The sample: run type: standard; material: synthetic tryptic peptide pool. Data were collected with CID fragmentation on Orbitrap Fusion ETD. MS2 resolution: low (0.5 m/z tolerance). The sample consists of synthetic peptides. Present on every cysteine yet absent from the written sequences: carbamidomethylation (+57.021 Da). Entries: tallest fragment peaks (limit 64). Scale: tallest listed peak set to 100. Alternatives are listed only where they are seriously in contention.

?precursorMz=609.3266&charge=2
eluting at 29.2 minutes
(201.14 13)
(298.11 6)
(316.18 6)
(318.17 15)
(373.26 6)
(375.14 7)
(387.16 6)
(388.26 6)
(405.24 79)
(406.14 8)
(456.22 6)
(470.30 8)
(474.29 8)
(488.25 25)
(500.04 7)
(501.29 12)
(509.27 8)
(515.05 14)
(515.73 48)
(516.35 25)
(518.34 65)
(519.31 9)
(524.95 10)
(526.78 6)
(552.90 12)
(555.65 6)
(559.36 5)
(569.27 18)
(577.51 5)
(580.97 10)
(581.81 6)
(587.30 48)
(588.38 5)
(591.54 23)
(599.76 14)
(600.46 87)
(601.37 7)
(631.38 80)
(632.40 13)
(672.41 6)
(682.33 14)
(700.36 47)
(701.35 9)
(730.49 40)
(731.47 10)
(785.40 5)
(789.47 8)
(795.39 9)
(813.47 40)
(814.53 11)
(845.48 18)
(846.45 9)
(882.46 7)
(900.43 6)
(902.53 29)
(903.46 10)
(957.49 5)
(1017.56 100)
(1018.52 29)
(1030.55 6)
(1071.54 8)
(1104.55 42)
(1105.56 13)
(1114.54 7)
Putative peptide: ISDGDVIISGNK, 99%
Modified residues: none
Calculated mass: 1216.6299 Da
Precursor mass error: +7.2 ppm
Bonds covered: 11 of 11
Neutral mass: 1216.639 Da
Termini: one end was not made by the enzyme
Residues whose order the peaks leave open: none
Ion assignments:
- 201.14: b2
- 298.11: b3-H2O
- 316.18: b3
- 318.17: y3
- 373.26: b4
- 387.16: y4-H2O
- 388.26: y4-NH3
- 405.24: y4
- 406.14: y4 M+1
- 470.30: b5-H2O
- 488.25: b5
- 501.29: y5-NH3
- 509.27: y10 2+
- 518.34: y5
- 519.31: y5 M+1
- 552.90: y11 2+
- 559.36: a6
- 569.27: b6-H2O
- 587.30: b6
- 588.38: b6 M+1
- 600.46: p-H2O 2+
- 631.38: y6
- 632.40: y6 M+1
- 672.41: a7
- 682.33: b7-H2O
- 700.36: b7
- 701.35: b7 M+1
- 730.49: y7
- 731.47: y7 M+1
- 785.40: a8
- 795.39: b8-H2O
- 813.47: b8
- 814.53: b8 M+1
- 845.48: y8
- 846.45: y8 M+1
- 882.46: b9-H2O
- 900.43: b9
- 902.53: y9
- 903.46: y9 M+1
- 957.49: b10
- 1017.56: y10
- 1018.52: y10 M+1
- 1071.54: b11
- 1104.55: y11
- 1105.56: y11 M+1